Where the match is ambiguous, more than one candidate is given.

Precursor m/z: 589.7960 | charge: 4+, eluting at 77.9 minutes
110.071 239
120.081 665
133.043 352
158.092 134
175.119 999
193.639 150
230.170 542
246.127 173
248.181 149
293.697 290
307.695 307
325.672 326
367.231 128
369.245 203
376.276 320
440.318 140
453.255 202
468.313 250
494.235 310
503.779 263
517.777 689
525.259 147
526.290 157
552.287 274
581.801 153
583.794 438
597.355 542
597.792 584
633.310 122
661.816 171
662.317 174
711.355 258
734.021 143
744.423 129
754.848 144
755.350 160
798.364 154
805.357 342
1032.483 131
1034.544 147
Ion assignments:
Imm-F	120.081
Imm-C(cam)	133.043
y1-NH3	158.092
y1	175.119
b1++	193.639
intact tag	230.170
b3++	307.695
y5++	325.672
b6++	453.255
b2-NH3	468.313
y4	494.235
b7++	517.777
y9++	525.259
y10++	581.801
b3-NH3	597.355
b8++	597.792
y5-NH3	633.310
y11++	661.816
y11++ isotope	662.317
b10++	711.355
b4-NH3	744.423
y13++	754.848
y13++ isotope	755.350
y14++	798.364
y7-NH3	805.357
y9-NH3	1032.483
b7	1034.544
Suggested sequence: (+229.16)-RVEFSGEC(+57.02)LNLGDRGFDR - near certain, 99%
Formula: C97[13C]4H159N30[15N]O32S | Calculated monoisotopic mass: 2355.1593 Da | Matched intensity: 74% | Source protein: Beta-crystallin B1 (Crybb1, Q9WVJ5) | Protein's organism: Mus musculus | Order not shown by the fragments: V2-E3, L11-D13, G15-D17

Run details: The sample was taken from Mus musculus. The sample: strain: C57BL/6J background; material: hippocampus; time: postnatal day 20; extract: total proteome (phospho-enrichment flow-through), high-pH reversed-phase fraction; tmt mix: 5 control and 5 Ndr1/2 double knockout hippocampi; fraction: high-pH fraction 4. The peptides result from digestion with trypsin. Setup: Orbitrap Eclipse, HCD.